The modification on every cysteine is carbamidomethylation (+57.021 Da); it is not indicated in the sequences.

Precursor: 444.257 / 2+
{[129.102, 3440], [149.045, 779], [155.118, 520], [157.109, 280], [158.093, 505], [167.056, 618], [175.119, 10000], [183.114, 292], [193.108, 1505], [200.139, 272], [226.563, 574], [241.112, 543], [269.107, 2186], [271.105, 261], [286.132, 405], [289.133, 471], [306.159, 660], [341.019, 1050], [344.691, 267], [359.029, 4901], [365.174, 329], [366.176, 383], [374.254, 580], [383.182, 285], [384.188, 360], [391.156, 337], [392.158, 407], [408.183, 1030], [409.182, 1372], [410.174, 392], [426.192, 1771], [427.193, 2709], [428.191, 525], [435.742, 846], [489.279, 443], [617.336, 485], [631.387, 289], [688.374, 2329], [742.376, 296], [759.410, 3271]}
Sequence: KAAQDAKR (confidence 99%)
PTMs: none
Monoisotopic mass: 886.4985 Da
Cleavages seen: 6 of 7
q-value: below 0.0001
Source protein: Probable transcriptional regulatory protein Ferpe_1384 (Ferpe_1384, H9UD65)
Species: Fervidobacterium pennivorans
Order not shown by the fragments: A6-K7
Assigned peaks:
157.109,y1-H2O
158.093,y1-NH3
175.119,y1
183.114,b2-NH3
200.139,b2
344.691,y6++
374.254,y3
435.742,precursor-NH3++
489.279,y4
617.336,y5
688.374,y6
759.410,y7

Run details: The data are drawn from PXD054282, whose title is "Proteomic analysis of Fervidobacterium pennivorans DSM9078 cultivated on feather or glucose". This sample is of Fervidobacterium pennivorans DSM 9078 origin. Conditions of this sample: strain: DSM 9078; genome: CP003260. Proteins were digested with trypsin. MS/MS acquired on Orbitrap Exploris 480.